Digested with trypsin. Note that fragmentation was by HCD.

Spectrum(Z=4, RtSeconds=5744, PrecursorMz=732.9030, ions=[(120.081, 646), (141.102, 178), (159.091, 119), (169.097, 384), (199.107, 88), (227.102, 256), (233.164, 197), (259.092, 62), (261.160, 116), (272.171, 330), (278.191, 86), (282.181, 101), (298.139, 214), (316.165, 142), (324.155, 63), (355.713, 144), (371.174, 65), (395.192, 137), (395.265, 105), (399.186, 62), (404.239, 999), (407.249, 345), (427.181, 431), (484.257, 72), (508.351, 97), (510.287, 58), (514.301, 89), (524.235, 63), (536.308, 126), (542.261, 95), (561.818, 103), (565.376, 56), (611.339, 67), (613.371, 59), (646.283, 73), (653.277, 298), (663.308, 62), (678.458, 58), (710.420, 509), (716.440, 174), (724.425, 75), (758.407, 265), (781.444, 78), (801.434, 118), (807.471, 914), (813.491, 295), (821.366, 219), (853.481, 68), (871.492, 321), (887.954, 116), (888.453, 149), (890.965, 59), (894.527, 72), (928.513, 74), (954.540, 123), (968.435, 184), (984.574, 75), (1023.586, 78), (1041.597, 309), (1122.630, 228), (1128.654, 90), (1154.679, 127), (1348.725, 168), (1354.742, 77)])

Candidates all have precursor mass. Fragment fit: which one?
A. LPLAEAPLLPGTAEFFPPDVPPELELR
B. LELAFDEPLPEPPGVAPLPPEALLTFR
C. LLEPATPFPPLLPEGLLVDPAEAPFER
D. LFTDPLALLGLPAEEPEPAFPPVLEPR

Candidate D. Tally of matched b and y ions: 2 for A, 0 for B, 0 for C and 18 for D.

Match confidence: 0.99
Fragment ions: 120.081 [immonium F], 141.102 [int. PA-CO], 169.097 [int. PA], 199.107 [int. EP-CO], 227.102 [int. EP], 233.164 [a2], 259.092 [int. EE], 261.160 [b2], 272.171 [y2], 282.181 [int. PLA], 298.139 [int. PAE], 316.165 [int. PAF], 324.155 [int. PEP], 355.713 [y6²⁺], 395.192 [int. PEPA], 395.265 [int. PLAL], 404.239 [y7²⁺], 427.181 [int. PAEE], 508.351 [int. PLALL], 514.301 [y4], 524.235 [int. PAEEP], 536.308 [int. PPVLE], 542.261 [int. PEPAF], 561.818 [y10²⁺], 613.371 [y5], 653.277 [int. PAEEPE], 710.420 [y6], 758.407 [b7], 807.471 [y7], 853.481 [b8-H2O], 871.492 [b8], 887.954 [y16²⁺], 888.453 [y16²⁺+i], 954.540 [y8], 984.574 [b9], 1023.586 [b10-H2O], 1041.597 [b10], 1122.630 [y10], 1154.679 [b11], 1348.725 [y12]